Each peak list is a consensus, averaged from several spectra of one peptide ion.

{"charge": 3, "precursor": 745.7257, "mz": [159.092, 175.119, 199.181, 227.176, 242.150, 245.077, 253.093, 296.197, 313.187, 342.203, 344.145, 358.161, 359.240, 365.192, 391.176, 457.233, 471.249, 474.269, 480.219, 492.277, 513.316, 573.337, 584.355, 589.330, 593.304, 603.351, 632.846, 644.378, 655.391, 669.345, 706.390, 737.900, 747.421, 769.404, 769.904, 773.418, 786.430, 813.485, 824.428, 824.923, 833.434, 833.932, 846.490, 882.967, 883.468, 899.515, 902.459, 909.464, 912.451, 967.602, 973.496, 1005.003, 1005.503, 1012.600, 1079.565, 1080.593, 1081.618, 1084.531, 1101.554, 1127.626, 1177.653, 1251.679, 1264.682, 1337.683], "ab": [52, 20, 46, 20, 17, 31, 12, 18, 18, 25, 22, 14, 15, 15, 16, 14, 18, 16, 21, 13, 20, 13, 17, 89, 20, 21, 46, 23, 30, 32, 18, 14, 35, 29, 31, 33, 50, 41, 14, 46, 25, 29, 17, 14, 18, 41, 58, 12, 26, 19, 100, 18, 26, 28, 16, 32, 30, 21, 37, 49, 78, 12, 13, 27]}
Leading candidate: LLDEVQSIC(+57.02)PPHVTIMQVR
Assignment confidence: very strong
Modified residues: carbamidomethylation on C9; Calculated mass: 2234.1551 Da; Intensity explained: 42%; Protein match: UTP--glucose-1-phosphate uridylyltransferase (galU, P0AEP3); Position in protein: 90-108; Species: Escherichia coli
Fragment matches: 175.119: y1 | 199.181: a2 | 227.176: b2 | 342.203: b3 | 344.145: DEV internal | 358.161: LDE internal | 457.233: LDEV internal | 471.249: b4 | 492.277: y8^2+ | 589.330: y10^2+ | 669.345: y11^2+ | 747.421: y6 | 769.404: y13^2+ | 769.904: y13^2+ 13C | 824.428: y14-H2O^2+ | 824.923: y14-NH3^2+ | 833.434: y14^2+ | 833.932: y14^2+ 13C | 846.490: y7 | 882.967: y15^2+ | 883.468: y15^2+ 13C | 1005.003: y17^2+ | 1005.503: y17^2+ 13C | 1080.593: y9 | 1177.653: y10 | 1337.683: y11

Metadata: Source species: Escherichia coli. Spectra were acquired by HCD fragmentation.